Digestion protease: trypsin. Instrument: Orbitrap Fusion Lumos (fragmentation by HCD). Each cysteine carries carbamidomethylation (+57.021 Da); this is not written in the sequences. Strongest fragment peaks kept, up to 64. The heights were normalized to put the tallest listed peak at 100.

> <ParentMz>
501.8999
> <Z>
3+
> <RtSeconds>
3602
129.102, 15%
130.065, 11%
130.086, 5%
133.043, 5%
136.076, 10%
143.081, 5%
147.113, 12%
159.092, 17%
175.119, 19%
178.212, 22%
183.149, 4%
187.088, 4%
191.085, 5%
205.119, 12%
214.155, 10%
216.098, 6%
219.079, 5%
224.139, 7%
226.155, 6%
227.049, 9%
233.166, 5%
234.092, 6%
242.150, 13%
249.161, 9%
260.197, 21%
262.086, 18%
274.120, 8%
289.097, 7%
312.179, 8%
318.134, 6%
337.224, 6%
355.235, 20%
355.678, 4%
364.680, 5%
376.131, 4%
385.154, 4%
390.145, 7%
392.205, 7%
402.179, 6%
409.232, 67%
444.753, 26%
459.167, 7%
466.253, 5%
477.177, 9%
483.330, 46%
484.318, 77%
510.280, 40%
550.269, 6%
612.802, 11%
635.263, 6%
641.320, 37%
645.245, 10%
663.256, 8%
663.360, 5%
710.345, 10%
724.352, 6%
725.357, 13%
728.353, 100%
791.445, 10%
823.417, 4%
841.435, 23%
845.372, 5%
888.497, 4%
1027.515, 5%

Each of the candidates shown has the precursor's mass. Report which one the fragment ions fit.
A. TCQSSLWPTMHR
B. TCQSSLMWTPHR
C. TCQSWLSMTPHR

Candidate C. Counting the matched b and y ions gives 7 for A, 9 for B and 14 for C.

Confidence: 99%
Peak assignments:
y1 175.119
y2 312.179
y3 409.232
y3 2+ 205.119
y4 510.280
y5 641.320
y6 728.353
y6 2+ 364.680
y7 841.435
y8 1027.515
b2 262.086
b3 390.145
b4 477.177
b5 663.256
y3-NH3 392.205
y6-H2O 710.345
y6-H2O 2+ 355.678
y10-H2O 2+ 612.802
b4-H2O 459.167
b5-H2O 645.245
a2 234.092
a5 635.263
int SM-CO 191.085
int QS 216.098
int SM 219.079
int SW 274.120
int CQ 289.097
int CQS 376.131
int QSW 402.179
Imm-C(cam) 133.043
Imm-W 159.092